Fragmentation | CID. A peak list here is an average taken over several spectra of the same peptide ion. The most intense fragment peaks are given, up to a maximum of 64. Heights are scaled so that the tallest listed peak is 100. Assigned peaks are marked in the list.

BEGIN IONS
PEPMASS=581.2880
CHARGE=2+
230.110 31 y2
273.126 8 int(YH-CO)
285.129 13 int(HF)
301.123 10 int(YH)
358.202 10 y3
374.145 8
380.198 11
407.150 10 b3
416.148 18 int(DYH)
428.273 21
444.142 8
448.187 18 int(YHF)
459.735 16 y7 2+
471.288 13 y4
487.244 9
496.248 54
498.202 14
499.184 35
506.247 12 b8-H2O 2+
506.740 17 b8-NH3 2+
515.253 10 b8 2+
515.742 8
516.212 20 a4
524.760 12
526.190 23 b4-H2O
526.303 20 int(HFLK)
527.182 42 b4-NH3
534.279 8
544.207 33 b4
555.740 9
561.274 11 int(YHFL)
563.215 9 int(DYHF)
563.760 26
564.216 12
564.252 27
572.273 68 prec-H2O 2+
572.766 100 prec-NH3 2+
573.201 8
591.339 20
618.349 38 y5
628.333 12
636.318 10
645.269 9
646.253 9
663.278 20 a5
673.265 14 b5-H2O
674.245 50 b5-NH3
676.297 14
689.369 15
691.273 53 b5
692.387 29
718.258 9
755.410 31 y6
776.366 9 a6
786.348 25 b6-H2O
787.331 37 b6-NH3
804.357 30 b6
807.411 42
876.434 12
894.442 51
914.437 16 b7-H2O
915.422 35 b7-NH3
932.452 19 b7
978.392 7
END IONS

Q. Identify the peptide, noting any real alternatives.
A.
1) QDYHFLKPN: 0.99